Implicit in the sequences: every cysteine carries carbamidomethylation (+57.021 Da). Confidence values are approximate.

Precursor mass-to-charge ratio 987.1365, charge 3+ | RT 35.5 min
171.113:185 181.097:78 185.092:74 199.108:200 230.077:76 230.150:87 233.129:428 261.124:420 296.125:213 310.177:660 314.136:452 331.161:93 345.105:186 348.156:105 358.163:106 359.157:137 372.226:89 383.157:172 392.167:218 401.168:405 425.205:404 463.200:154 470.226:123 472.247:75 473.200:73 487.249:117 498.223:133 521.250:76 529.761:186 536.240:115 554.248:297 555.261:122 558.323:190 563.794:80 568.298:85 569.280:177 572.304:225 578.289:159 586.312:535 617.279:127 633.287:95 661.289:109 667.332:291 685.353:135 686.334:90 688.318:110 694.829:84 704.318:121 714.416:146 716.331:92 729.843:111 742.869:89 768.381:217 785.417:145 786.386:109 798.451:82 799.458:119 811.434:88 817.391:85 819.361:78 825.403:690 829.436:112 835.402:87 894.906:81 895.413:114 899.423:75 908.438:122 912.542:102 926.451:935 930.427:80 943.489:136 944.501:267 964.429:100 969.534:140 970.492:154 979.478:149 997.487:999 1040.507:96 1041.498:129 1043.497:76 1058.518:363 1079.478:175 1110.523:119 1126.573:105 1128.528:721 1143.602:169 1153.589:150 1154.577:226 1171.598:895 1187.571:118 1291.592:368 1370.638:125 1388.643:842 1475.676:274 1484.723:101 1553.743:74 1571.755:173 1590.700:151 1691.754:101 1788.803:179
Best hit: KTEQVKDNDLPTDSPYMATGTLEDYK
P(correct): 99%
Mods: none | Formula: C127H199N31O48S | Calculated mass: 2958.3804 Da | Share of listed intensity explained: 76% | Bonds covered: 20 of 25 | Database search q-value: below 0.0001 | Observed mass: 2958.388 Da
Marked peaks:
  171.113 internal PT-28
  181.097 internal PT-18
  185.092 internal SP
  199.108 internal PT
  230.077 internal DN
  230.150 b2
  233.129 internal PY-28
  261.124 internal PY
  296.125 internal PTD-18
  310.177 y2
  314.136 internal PTD
  331.161 internal ATGT
  345.105 internal DND
  348.156 internal SPY
  358.163 internal LED
  359.157 internal TEQ
  392.167 internal PYM
  401.168 internal PTDS
  425.205 y3
  463.200 internal PYMA
  470.226 b4-17
  472.247 b8^2
  473.200 internal KDND
  487.249 b4
  498.223 internal PTDSP
  521.250 b9-17^2
  529.761 b9^2
  536.240 y4-18
  554.248 y4
  661.289 internal PTDSPY
  667.332 y5
  685.353 b12^2
  694.829 y12^2
  714.416 b6
  742.869 b13^2
  768.381 y6
  786.386 b14^2
  811.434 b7-18
  825.403 y7
  894.906 y16^2
  895.413 y16^2 iso1
  908.438 y8-18
  926.451 y8
  943.489 b8
  979.478 y9-18
  997.487 y9
  1040.507 b9-18
  1058.518 b9
  1110.523 y10-18
  1128.528 y10
  1143.602 a10
  1153.589 b10-18
  1154.577 b10-17
  1171.598 b10
  1291.592 y11
  1370.638 y12-18
  1388.643 y12
  1475.676 y13
  1484.723 b13
  1553.743 b14-18
  1571.755 b14
  1590.700 y14
  1691.754 y15
  1788.803 y16

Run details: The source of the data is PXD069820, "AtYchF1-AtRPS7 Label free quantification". Sample organism: Arabidopsis thaliana. Total protein from 11-day-old whole seedlings, chloroform-methanol precipitation, urea lysis, DTT/iodoacetamide, overnight tryptic digestion, C18 desalting; label-free LC-MS/MS on an Orbitrap Fusion Lumos. Recorded for this sample: material: whole seedlings; time: 11 days old. The protease used was trypsin. Spectra were recorded on Orbitrap Fusion Lumos using HCD fragmentation.